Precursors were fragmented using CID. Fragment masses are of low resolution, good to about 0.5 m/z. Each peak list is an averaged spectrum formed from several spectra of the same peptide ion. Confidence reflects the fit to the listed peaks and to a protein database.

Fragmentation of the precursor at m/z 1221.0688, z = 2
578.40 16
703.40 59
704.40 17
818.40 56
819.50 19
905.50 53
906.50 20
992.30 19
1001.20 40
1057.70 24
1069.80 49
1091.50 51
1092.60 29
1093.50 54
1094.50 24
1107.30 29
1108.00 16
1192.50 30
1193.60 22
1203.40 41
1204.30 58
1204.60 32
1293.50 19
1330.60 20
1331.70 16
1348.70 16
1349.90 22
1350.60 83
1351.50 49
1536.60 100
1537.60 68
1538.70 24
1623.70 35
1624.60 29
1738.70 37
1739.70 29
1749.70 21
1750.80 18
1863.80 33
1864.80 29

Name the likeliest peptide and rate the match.
VEVLHNNVWGTVC(cam)DDNWDLR
Match confidence: near certain, 99%

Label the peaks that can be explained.
b5 = 578.40 | y5 = 703.40 | y5 iso1 = 704.40 | y6 = 818.40 | y6 iso1 = 819.50 | b8 = 905.50 | b8 iso1 = 906.50 | y16^2 = 1001.20 | y17^2 = 1057.70 | b9 = 1091.50 | b9 iso1 = 1092.60 | y8 = 1093.50 | y8 iso1 = 1094.50 | y18^2 = 1107.30 | y9 = 1192.50 | y9 iso1 = 1193.60 | y10 = 1293.50 | b12-H2O = 1330.60 | b12 = 1348.70 | y11 = 1350.60 | y11 iso1 = 1351.50 | y12 = 1536.60 | y12 iso1 = 1537.60 | b14 = 1623.70 | b14 iso1 = 1624.60 | b15 = 1738.70 | b15 iso1 = 1739.70 | y14 = 1749.70 | y14 iso1 = 1750.80 | y15 = 1863.80 | y15 iso1 = 1864.80

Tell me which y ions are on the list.
y5, y6, y8, y9, y10, y11, y12, y14, y15, y16, y17 and y18.

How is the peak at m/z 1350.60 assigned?
At m/z 1350.60: y11, corresponding to the last 11 residues (GTVCDDNWDLR), charge 1+.

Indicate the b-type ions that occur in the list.
b5, b8, b9, b12, b14 and b15.